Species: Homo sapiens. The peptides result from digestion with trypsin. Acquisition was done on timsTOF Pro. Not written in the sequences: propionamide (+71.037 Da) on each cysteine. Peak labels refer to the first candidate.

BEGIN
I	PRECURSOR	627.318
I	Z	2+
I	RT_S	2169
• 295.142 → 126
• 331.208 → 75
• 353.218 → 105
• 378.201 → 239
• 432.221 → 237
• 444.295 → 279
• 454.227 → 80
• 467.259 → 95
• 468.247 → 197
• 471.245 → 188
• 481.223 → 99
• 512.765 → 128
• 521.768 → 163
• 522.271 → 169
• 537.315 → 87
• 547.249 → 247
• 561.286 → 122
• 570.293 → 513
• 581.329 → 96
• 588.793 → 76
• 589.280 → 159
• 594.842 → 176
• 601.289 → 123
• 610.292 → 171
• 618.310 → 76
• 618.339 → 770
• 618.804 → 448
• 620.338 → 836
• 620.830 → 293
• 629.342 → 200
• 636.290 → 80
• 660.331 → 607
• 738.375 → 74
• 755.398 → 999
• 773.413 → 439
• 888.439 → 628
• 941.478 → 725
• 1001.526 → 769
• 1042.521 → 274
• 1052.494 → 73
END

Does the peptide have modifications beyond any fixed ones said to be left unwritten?
No modifications to list.

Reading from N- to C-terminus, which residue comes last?
Arginine (R)

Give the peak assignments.
y6+ 755.398; y5+ 618.339; y7+ 941.478; y9++ 570.293; precursor-NH3++ 618.804; y4+ 444.295; y8+ 1042.521; y6++ 378.201; y7++ 471.245; y8++ M+1 522.271; y8++ 521.768; y8-H2O++ 512.765; b3-H2O+ 295.142; y9-H2O++ 561.286; b4-H2O+ 481.223; b5+ 636.290; precursor-H2O++ 618.310; y3+ 331.208; y6-NH3+ 738.375

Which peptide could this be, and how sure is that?
NPTWHCIVGR
Chance of being right: 99%

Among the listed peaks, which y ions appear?
y3, y4, y5, y6, y7, y8 and y9.

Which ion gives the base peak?
m/z 755.398 is assigned as y6+, that is, the last 6 residues (HCIVGR), charge 1+.